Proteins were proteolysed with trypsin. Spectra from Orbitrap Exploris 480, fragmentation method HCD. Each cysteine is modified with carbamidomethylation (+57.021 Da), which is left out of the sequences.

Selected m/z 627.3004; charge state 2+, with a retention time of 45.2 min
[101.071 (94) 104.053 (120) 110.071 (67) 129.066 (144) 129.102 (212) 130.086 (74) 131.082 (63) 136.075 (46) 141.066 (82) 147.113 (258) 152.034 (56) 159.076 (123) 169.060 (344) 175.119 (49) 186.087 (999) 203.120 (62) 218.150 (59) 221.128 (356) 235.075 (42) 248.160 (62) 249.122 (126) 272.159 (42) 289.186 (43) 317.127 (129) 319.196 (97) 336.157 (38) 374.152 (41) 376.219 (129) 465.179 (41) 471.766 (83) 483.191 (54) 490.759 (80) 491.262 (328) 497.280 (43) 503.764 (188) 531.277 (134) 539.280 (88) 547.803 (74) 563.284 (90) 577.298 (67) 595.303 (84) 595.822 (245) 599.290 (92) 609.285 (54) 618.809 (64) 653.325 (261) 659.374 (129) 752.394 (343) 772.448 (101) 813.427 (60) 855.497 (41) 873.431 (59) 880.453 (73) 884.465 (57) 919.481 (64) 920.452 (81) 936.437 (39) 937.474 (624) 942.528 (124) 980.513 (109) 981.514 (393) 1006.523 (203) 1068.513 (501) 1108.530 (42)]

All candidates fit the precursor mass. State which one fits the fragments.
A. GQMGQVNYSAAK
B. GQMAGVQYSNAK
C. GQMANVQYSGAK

Answer: A
Matching b and y ions: 13 for A, 6 for B and 8 for C.

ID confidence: very strong
Explained peaks: [(101.071, "imm Q"), (104.053, "imm M"), (129.102, "y1-H2O"), (130.086, "y1-NH3"), (131.082, "internal SA-CO"), (136.075, "imm Y"), (141.066, "internal SA-H2O"), (147.113, "y1"), (159.076, "internal SA"), (169.060, "b2-NH3"), (186.087, "b2"), (218.150, "y2"), (272.159, "y3-NH3"), (289.186, "y3"), (317.127, "b3"), (374.152, "b4"), (376.219, "y4"), (539.280, "y5"), (653.325, "y6"), (752.394, "y7"), (880.453, "y8"), (920.452, "y9-NH3"), (937.474, "y9"), (1068.513, "y10")]
Probably co-isolated: TFSM[Oxidation]IKPDATK, charge 2, m/z 627.82; its peaks: y2 248.160, b2 249.122, y3 319.196, b3 336.157, b4 483.191, y5 531.277, y6 659.374, y9 1006.523, b10 1108.530